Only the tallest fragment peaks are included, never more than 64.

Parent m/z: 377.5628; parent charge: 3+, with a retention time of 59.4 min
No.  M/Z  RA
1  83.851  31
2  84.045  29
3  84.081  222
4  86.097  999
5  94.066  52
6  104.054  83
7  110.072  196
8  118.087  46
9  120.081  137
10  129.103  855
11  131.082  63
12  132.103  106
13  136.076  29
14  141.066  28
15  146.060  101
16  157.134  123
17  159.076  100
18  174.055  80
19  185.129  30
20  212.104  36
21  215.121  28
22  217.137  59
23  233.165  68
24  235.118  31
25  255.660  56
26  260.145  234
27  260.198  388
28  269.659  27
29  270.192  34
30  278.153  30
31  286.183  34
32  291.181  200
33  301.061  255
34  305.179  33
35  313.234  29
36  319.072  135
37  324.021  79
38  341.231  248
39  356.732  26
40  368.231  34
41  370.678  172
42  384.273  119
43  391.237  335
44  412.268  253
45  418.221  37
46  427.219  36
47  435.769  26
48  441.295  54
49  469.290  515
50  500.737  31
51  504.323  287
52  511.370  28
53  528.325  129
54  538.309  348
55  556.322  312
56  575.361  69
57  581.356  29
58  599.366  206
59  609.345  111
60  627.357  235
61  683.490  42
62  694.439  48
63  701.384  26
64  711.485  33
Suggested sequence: RLAAGSAIMKL
Conf.: 0.99
Modified residues: none
Molecular formula: C49H91N15O13S
Monoisotopic mass: 1129.6641 Da
Share of listed intensity explained: 65%
Backbone bonds with an ion: 9 of 10
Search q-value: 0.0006
Source protein: Sister chromatid cohesion protein PDS5 homolog A (PDS5A, Q29RF7)
Observed mass: 1129.667 Da
Order taken from the database: R1-L2
Peak assignments: imm(K-NH3) (84.081), imm(L/I) (86.097), imm(M) (104.054), int. SA-CO (131.082), y1 (132.103), int. SA-H2O (141.066), int. LA-CO (157.134), int. SA (159.076), int. LA (185.129), int. MK (260.145), y2 (260.198), b6-H2O++ (269.659), b2 (270.192), b7-H2O++ (305.179), a3 (313.234), b3 (341.231), a4 (384.273), y3 (391.237), b4 (412.268), a5 (441.295), b5 (469.290), y4 (504.323), a6 (528.325), b6-H2O (538.309), b6 (556.322), y5 (575.361), a7 (599.366), b7-H2O (609.345), b7 (627.357)

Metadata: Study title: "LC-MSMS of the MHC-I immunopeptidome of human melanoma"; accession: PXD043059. The analysed material came from Homo sapiens. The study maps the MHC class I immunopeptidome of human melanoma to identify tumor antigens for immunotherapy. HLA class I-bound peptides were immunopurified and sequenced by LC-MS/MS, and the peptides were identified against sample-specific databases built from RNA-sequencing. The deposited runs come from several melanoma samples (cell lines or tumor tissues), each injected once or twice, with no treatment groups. Sample conditions: extract: MHC class I immunoprecipitated peptides. Enzyme field: none; sample not digested. For these measurements the instrument was orbitrap.